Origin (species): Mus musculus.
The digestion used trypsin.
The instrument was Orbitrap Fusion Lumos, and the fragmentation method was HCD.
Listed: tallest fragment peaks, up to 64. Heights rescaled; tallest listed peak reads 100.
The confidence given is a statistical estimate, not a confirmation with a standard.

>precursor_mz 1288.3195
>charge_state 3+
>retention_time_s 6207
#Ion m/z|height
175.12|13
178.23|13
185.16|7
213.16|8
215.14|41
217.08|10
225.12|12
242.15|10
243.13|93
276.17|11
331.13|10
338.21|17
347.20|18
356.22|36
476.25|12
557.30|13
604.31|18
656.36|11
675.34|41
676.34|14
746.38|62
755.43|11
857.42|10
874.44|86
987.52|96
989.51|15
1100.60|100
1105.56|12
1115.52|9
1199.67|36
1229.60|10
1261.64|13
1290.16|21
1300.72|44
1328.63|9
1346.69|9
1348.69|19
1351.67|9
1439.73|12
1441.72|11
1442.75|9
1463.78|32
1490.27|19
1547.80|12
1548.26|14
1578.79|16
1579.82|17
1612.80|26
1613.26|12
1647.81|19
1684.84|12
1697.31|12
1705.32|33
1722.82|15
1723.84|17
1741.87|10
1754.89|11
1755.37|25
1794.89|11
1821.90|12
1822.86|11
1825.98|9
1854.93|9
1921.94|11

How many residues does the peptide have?
34 residues.

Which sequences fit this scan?
ELIVDAEDTWIRLEGLSENTDYTVLLQAAQEATR
Chance of being right: 0.99

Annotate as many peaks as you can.
m/z 175.12: y1
m/z 276.17: y2
m/z 347.20: y3
m/z 476.25: y4
m/z 604.31: y5
m/z 675.34: y6
m/z 746.38: y7
m/z 874.44: y8
m/z 987.52: y9
m/z 1100.60: y10
m/z 1199.67: y11
m/z 1300.72: y12
m/z 1463.78: y13
m/z 1578.79: y14
m/z 243.13: b2
m/z 356.22: b3
m/z 1441.72: b12
m/z 857.42: y8-NH3
m/z 225.12: b2-H2O
m/z 338.21: b3-H2O
m/z 1723.84: b15-NH3
m/z 215.14: a2
m/z 185.16: int(IV-CO)
m/z 213.16: int(IV)
m/z 217.08: int(DT)
m/z 242.15: int(LQ)
m/z 331.13: int(SEN)

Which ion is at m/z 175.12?
The annotation at m/z 175.12 is y1, which stands for the last residue (R), charge 1+.

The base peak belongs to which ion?
m/z 1100.60 is labelled y10, which refers to the last 10 residues (LLQAAQEATR), charge 1+.

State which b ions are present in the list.
b2, b3 and b12.

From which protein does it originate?
Tenascin-R (Tnr, Q8BYI9), residues 1084 to 1117.